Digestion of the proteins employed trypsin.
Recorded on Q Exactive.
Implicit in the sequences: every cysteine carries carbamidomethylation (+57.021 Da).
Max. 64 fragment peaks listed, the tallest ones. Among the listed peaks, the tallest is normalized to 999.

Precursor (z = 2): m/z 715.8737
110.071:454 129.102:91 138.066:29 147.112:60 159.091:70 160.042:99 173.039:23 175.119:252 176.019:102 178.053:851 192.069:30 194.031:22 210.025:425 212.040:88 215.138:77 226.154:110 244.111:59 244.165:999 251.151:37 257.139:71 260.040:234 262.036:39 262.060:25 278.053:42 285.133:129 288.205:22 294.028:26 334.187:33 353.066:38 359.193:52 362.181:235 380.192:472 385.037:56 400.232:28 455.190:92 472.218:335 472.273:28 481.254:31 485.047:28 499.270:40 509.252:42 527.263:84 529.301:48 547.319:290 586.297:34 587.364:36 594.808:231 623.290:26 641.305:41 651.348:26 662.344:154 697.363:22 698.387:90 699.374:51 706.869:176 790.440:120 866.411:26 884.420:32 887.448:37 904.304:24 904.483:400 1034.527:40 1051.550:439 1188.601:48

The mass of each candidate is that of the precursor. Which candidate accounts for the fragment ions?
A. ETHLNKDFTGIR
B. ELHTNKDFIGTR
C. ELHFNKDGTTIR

C, i.e. ELHFNKDGTTIR. Compare the matched b and y ions: 3 for A, 6 for B and 14 for C.

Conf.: high
Peak annotations: 110.071 Imm-H | 175.119 y1 | 215.138 a2 | 251.151 int(LH) | 257.139 int(HF-CO) | 285.133 int(HF) | 288.205 y2 | 362.181 b3-H2O | 380.192 b3 | 509.252 b4-H2O | 527.263 b4 | 529.301 y5-H2O | 547.319 y5 | 586.297 y10-NH3 2+ | 594.808 y10 2+ | 623.290 b5-H2O | 641.305 b5 | 651.348 y11 2+ | 662.344 y6 | 706.869 parent-H2O 2+ | 790.440 y7 | 866.411 b7-H2O | 884.420 b7 | 887.448 y8-NH3 | 904.483 y8 | 1034.527 y9-NH3 | 1051.550 y9 | 1188.601 y10